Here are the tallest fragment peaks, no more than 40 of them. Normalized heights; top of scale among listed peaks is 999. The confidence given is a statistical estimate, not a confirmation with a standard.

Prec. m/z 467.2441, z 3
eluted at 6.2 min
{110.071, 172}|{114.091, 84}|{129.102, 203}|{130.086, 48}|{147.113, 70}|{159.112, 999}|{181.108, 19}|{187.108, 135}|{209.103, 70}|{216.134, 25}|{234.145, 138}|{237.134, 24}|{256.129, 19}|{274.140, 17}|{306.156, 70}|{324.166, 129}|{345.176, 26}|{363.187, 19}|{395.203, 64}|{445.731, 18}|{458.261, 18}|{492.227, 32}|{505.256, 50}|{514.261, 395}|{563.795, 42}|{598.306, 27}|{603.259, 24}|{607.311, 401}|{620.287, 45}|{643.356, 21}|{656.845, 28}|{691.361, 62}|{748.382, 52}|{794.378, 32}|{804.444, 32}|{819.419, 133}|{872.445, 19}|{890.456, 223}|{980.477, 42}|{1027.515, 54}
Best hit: SVSVHAAKQEESK [confident]
Precursor error: +0.1 ppm
Matched intensity: 93%
Bonds covered: 12 of 12
Protein match: MICOS complex subunit MIC27 (APOOL, Q6UXV4)
Location: 20-32
Neutral mass: 1398.710 Da
Cleavage: one end was not made by the enzyme
Residues the ladder does not order: none
Fragment ions: a2 = 159.112, y11²⁺ = 607.311, y9²⁺ = 514.261, y8 = 890.456, y1-H2O = 129.102, immonium H = 110.071, y2 = 234.145, b2 = 187.108, y7 = 819.419, int(SVH) = 324.166, int(SVH-H2O) = 306.156, int(HA) = 209.103, y1 = 147.113, int(SVHA) = 395.203, y9 = 1027.515, y6 = 748.382, y9-H2O²⁺ = 505.256, y1-NH3 = 130.086, y5 = 620.287, y10²⁺ = 563.795, y4 = 492.227, y12²⁺ = 656.845, y11-H2O²⁺ = 598.306, y3-H2O = 345.176, y2-H2O = 216.134, y5-NH3 = 603.259, int(VH) = 237.134, int(HA-CO) = 181.108, y3 = 363.187, b3-H2O = 256.129, y8-H2O = 872.445, y8²⁺ = 445.731, b3 = 274.140

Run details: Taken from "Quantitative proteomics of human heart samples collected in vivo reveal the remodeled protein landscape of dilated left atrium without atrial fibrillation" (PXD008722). Sample: Homo sapiens. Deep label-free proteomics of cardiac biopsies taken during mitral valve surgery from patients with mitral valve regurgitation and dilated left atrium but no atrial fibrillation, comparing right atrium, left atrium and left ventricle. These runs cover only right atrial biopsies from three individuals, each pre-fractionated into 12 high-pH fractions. Conditions of this sample: material: right atrium biopsy; clinical group: mitral valve regurgitation; fraction: 9. The digest was prepared with trypsin. Measured on Q Exactive (HCD).